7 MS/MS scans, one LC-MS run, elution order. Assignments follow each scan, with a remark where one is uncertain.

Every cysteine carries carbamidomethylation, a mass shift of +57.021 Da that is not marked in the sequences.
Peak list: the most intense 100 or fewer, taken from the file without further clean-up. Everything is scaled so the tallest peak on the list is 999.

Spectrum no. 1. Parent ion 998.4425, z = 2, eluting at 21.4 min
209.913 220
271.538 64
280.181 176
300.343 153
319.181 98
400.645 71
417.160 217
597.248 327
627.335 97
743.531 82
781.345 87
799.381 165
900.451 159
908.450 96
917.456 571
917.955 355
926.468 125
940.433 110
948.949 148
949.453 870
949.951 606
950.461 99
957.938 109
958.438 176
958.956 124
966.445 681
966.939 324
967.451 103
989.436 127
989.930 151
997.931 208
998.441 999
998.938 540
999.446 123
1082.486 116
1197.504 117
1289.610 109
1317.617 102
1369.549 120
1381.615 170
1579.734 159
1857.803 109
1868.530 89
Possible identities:
* SR(+6)S(ph)PTPQNQDGDTM(ox)VEK(+4) - moderate, 75%
Peak labels:
280.181 → y2
319.181 → b3-H3PO4
417.160 → b3
597.248 → b5-H2O
627.335 → y5
799.381 → y7
949.453 → precursor-H3PO4(2+)
949.951 → precursor-H3PO4(2+)+i
950.461 → precursor-H3PO4(2+)+2i
966.445 → precursor-CH4SO(2+)
966.939 → precursor-CH4SO(2+)+i
989.436 → precursor-H2O(2+)
989.930 → precursor-H2O(2+)+i
998.441 → precursor(2+)
998.938 → precursor(2+)+i
999.446 → precursor(2+)+2i
1082.486 → b9
1197.504 → b10
1369.549 → b12
1381.615 → y12
1579.734 → y14

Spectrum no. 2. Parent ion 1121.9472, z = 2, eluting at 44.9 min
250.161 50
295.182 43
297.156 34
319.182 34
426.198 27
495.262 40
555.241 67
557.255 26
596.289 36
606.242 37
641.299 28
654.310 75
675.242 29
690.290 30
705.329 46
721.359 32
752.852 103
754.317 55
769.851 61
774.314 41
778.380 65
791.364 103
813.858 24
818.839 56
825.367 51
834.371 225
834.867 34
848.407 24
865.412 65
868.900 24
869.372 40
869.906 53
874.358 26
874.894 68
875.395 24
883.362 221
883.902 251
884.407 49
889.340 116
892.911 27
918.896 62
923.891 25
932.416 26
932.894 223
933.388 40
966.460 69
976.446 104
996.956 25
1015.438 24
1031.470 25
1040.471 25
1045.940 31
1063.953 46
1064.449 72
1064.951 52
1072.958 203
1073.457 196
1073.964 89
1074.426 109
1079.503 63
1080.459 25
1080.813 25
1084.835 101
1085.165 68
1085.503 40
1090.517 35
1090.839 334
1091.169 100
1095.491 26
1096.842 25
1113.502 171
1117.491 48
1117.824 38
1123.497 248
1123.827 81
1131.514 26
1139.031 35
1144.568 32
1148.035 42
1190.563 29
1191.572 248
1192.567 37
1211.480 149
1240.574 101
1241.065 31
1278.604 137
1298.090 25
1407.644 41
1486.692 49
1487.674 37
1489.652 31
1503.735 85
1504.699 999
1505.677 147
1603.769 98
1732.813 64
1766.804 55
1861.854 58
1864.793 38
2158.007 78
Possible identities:
* DSTSQHDDDNISTTSGFSS(ph)R(+6) - weak, 40%
* DSTSQHDDDNIS(ph)TTSGFSSR(+6) - very weak, 20%
* DSTSQHDDDNISTTSGFS(ph)SR(+6) - very weak, 5%
Peak labels, assuming the first:
250.161 → y2-H3PO4
813.858 → y15-H3PO4(2+)
1015.438 → y9
1064.449 → y19(2+)
1064.951 → y19(2+)+i
1072.958 → precursor-H3PO4(2+)
1073.457 → precursor-H3PO4(2+)+i
1073.964 → precursor-H3PO4(2+)+2i
1144.568 → y11-H3PO4
1489.652 → y14-H3PO4

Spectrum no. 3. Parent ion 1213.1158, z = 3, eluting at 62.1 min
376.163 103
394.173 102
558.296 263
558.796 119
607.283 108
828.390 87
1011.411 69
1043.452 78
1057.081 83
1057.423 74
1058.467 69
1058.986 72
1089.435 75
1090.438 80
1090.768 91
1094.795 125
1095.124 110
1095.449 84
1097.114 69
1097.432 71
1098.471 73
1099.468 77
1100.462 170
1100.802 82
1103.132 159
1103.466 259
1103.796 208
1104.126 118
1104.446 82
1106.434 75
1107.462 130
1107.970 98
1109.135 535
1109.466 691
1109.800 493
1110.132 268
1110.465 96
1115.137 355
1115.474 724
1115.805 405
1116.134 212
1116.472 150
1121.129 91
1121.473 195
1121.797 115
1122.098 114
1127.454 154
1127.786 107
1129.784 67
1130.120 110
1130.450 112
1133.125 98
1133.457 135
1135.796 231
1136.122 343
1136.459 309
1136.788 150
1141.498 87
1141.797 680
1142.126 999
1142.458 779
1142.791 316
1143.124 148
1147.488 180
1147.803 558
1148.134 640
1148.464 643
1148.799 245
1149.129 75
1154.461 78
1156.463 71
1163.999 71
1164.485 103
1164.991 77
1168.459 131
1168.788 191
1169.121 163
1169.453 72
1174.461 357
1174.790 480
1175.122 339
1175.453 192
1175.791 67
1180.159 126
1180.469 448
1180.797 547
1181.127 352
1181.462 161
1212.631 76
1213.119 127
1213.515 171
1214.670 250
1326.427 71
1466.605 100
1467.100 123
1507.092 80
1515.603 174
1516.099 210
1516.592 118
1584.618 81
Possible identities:
* GPTSS(ph)PCEEEGDEGEEDRTS(ph)DLRDEASS(ph)VTR - very weak, 30%
* GPTSS(ph)PCEEEGDEGEEDRT(ph)SDLRDEASS(ph)VTR - very weak, 20%
* GPTSS(ph)PCEEEGDEGEEDRTS(ph)DLRDEAS(ph)SVTR - very weak, 15%
* GPTSS(ph)PCEEEGDEGEEDRT(ph)SDLRDEAS(ph)SVTR - very weak, 10%
Peak labels, assuming the first:
558.296 → y10-H3PO4(2+)
558.796 → y10-H3PO4(2+)+i
607.283 → y10(2+)
1100.462 → y9
1107.462 → y19-H3PO4(2+)
1107.970 → y19-H3PO4(2+)+i
1156.463 → y19(2+)
1180.469 → precursor-H3PO4(3+)
1180.797 → precursor-H3PO4(3+)+i
1181.127 → precursor-H3PO4(3+)+2i
1181.462 → precursor-H3PO4(3+)+3i
1213.119 → precursor(3+)
1326.427 → b12
1515.603 → y26-H3PO4(2+)
1516.099 → y26-H3PO4(2+)+i
1516.592 → y26-H3PO4(2+)+2i

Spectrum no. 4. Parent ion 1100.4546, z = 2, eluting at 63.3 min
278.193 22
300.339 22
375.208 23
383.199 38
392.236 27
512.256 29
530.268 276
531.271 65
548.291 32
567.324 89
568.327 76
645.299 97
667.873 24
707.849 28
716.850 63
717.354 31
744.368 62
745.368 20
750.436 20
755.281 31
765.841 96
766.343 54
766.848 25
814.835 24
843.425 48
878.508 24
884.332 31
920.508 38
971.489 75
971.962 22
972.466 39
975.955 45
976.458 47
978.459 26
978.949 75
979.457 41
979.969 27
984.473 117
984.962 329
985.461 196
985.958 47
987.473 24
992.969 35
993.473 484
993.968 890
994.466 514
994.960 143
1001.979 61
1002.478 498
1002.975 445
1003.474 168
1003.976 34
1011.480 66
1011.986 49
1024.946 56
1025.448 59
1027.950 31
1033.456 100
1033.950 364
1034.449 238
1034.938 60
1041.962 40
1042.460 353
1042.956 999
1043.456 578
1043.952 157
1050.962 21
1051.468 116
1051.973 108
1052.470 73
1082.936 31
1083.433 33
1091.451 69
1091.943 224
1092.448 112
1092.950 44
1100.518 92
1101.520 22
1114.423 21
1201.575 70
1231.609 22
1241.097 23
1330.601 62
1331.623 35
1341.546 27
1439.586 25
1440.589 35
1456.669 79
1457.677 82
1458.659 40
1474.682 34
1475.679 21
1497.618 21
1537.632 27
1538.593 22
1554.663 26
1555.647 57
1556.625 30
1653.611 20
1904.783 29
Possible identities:
* QTR(+6)S(ph)SGS(ph)ETEQVVDFSDR(+6) - weak, 45%
* QTR(+6)SS(ph)GS(ph)ETEQVVDFSDR(+6) - very weak, 35%
* QTR(+6)S(ph)SGSET(ph)EQVVDFSDR(+6) - very weak, 5%
* QTR(+6)SS(ph)GSET(ph)EQVVDFSDR(+6) - very weak, 5%
Peak labels, assuming the first:
375.208 → b3-NH3
383.199 → y3
392.236 → b3
512.256 → y4-H2O
530.268 → y4
531.271 → y4+i
548.291 → b5-H3PO4
645.299 → y5
744.368 → y6
745.368 → y6+i
843.425 → y7
971.489 → y8
1051.468 → precursor-H3PO4(2+)
1051.973 → precursor-H3PO4(2+)+i
1052.470 → precursor-H3PO4(2+)+2i
1091.451 → precursor-H2O(2+)
1091.943 → precursor-NH3(2+)
1092.448 → precursor-NH3(2+)+i
1092.950 → precursor-NH3(2+)+2i
1201.575 → y10
1330.601 → y11
1456.669 → y13-H3PO4
1457.677 → y13-H3PO4+i
1497.618 → y12
1537.632 → b13-H2O
1538.593 → b13-NH3
1554.663 → y13
1653.611 → b14-NH3

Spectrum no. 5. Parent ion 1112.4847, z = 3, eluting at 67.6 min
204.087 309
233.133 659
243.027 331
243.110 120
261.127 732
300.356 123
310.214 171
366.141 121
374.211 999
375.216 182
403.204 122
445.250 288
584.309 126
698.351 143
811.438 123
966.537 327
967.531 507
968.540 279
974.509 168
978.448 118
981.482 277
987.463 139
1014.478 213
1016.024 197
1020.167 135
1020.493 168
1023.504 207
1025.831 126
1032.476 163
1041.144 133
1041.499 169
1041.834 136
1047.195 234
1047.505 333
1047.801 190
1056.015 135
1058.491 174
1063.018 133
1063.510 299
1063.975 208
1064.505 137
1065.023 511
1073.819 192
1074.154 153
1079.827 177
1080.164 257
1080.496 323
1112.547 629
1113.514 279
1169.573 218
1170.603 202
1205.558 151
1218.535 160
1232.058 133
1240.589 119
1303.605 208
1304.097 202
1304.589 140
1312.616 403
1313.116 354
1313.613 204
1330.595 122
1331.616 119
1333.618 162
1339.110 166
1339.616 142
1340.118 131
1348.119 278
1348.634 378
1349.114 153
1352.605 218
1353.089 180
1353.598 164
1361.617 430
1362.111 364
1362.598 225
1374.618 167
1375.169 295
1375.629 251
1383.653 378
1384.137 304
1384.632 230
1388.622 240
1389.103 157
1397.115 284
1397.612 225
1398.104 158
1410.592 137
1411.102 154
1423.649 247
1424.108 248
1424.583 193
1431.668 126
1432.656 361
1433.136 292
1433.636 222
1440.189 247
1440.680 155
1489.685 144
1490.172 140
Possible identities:
* M(ox)LLAAGSAASGNNHR(+6)DDDTAS(ph)VTS(ph)LNSSATGR(+6) - weak, 40%
* M(ox)LLAAGSAASGNNHR(+6)DDDTASVT(ph)S(ph)LNSSATGR(+6) - very weak, 35%
* M(ox)LLAAGSAASGNNHR(+6)DDDT(ph)ASVTS(ph)LNSSATGR(+6) - very weak, 10%
Peak labels, assuming the first:
233.133 → a2
261.127 → b2
310.214 → b3-CH4SO
374.211 → b3
375.216 → b3+i
445.250 → b4
584.309 → y6
698.351 → y7
811.438 → y8
978.448 → y9
987.463 → b20-NH3(2+)
1032.476 → y19-H3PO4(2+)
1218.535 → y23-H3PO4(2+)
1361.617 → y27-H3PO4(2+)
1362.111 → y27-H3PO4(2+)+i
1397.115 → y28-H3PO4(2+)
1397.612 → y28-H3PO4(2+)+i
1398.104 → y28-H3PO4(2+)+2i
1410.592 → y27(2+)
1411.102 → y27(2+)+i
1432.656 → y29-H3PO4(2+)

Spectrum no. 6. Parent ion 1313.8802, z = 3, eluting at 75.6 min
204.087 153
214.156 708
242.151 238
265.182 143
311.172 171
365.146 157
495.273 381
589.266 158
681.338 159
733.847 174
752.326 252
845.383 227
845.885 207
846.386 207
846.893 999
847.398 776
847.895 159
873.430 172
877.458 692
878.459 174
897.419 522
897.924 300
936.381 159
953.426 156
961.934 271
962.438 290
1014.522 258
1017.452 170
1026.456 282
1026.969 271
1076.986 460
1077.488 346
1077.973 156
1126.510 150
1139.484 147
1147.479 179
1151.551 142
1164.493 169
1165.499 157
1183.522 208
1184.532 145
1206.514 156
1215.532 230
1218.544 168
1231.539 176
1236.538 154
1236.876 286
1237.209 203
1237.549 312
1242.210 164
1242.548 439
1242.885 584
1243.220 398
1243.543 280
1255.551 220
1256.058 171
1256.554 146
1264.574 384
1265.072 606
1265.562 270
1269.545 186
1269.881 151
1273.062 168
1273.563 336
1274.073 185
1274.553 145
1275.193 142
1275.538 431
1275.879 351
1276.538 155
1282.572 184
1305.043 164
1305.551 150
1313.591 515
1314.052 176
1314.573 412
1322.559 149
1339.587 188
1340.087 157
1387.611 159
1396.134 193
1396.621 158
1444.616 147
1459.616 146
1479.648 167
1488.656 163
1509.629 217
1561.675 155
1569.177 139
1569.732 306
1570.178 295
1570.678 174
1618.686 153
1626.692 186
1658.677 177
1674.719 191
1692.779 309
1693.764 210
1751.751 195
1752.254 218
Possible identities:
* QISYNYS(ph)DLDQS(ph)NVTEETPEGEEHHPVADTENK(+4) - very strong, 98%
Modifications: phosphorylation on S7, phosphorylation on S12 and a SILAC label on K33 | Molecular formula: C158H233[2H]4N43O71P2 | Precursor error: +5.2 ppm | Order not shown by the fragments: Q1-I2, S3-S12, P19-E20, G21-H24, P26-V27, A28-D29, T30-E31, N32-K33
Peak labels:
214.156 → a2
242.151 → b2
265.182 → y2
311.172 → b3-H2O
365.146 → int SYN
495.273 → y4
589.266 → b5-NH3
681.338 → y6
733.847 → y13(2+)
752.326 → b6-NH3
846.893 → y15(2+)
847.398 → y15(2+)+i
847.895 → y15(2+)+2i
877.458 → y8
878.459 → y8+i
897.419 → y16(2+)
897.924 → y16(2+)+i
953.426 → y17-NH3(2+)
961.934 → y17(2+)
962.438 → y17(2+)+i
1014.522 → y9
1017.452 → y18-H2O(2+)
1026.456 → y18(2+)
1076.986 → y19(2+)
1077.488 → y19(2+)+i
1126.510 → y20(2+)
1183.522 → y21(2+)
1658.677 → y28-H2O(2+)
1692.779 → y15

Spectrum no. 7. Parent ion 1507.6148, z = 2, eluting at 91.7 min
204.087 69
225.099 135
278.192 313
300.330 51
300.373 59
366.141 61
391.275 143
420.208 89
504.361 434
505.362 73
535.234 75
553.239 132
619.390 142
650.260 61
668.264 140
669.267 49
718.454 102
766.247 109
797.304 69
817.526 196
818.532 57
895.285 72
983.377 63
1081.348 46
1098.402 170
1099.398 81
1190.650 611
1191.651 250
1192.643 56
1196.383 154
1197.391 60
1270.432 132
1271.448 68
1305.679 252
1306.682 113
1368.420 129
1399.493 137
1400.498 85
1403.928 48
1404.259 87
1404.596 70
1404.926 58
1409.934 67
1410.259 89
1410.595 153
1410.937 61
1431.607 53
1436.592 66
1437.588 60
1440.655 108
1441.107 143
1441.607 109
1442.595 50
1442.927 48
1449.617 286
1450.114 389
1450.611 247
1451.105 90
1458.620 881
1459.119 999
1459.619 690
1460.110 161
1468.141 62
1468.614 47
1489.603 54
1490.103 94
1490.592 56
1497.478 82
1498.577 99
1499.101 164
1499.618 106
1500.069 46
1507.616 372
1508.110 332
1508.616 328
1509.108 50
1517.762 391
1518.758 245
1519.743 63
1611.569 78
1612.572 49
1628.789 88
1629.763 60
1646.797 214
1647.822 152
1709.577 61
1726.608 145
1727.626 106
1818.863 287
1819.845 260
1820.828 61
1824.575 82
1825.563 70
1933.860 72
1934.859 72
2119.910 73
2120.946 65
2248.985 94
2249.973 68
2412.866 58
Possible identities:
* HSTSGT(ph)DEGEDGDEPDDGSNDVVDLLPR(+6) - very weak, 35%
* HSTS(ph)GTDEGEDGDEPDDGSNDVVDLLPR(+6) - very weak, 35%
* HST(ph)SGTDEGEDGDEPDDGSNDVVDLLPR(+6) - very weak, 25%
Peak labels, assuming the first:
225.099 → b2
278.192 → y2
391.275 → y3
504.361 → y4
505.362 → y4+i
553.239 → b6-H3PO4
619.390 → y5
668.264 → b7-H3PO4
669.267 → b7-H3PO4+i
718.454 → y6
766.247 → b7
797.304 → b8-H3PO4
817.526 → y7
818.532 → y7+i
895.285 → b8
983.377 → b10-H3PO4
1081.348 → b10
1098.402 → b11-H3PO4
1099.398 → b11-H3PO4+i
1190.650 → y11
1191.651 → y11+i
1196.383 → b11
1197.391 → b11+i
1270.432 → b13-H3PO4
1305.679 → y12
1306.682 → y12+i
1368.420 → b13
1399.493 → b14-H3PO4
1400.498 → b14-H3PO4+i
1458.620 → precursor-H3PO4(2+)
1459.119 → precursor-H3PO4(2+)+i
1459.619 → precursor-H3PO4(2+)+2i
1460.110 → precursor-H3PO4(2+)+3i
1497.478 → b14
1499.101 → precursor-NH3(2+)
1507.616 → precursor(2+)
1508.110 → precursor(2+)+i
1508.616 → precursor(2+)+2i
1509.108 → precursor(2+)+3i
1517.762 → y14
1518.758 → y14+i
1611.569 → b16-H3PO4
1612.572 → b16-H3PO4+i
1628.789 → y15-H2O
1629.763 → y15-NH3
1646.797 → y15
1709.577 → b16
1726.608 → b17-H3PO4
1818.863 → y17
1824.575 → b17
1825.563 → b17+i
1933.860 → y18
1934.859 → y18+i
2119.910 → y20
2248.985 → y21
2249.973 → y21+i
2412.866 → b24-H3PO4

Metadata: The sample analysed here came from Homo sapiens. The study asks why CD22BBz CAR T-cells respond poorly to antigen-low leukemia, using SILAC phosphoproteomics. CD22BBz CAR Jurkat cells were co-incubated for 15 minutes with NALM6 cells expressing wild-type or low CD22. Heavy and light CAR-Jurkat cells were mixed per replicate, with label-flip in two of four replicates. Experimental condition: strain: Jurkat (CD22BBz CAR clone) co-incubated with NALM6; material: cells; time: 15 min co-incubation; extract: phosphopeptides (TiO2 and Fe-NTA enrichment); fraction: high pH fraction 6. Protease for the digest: trypsin. Note that the data were acquired on Q Exactive HF-X with HCD fragmentation.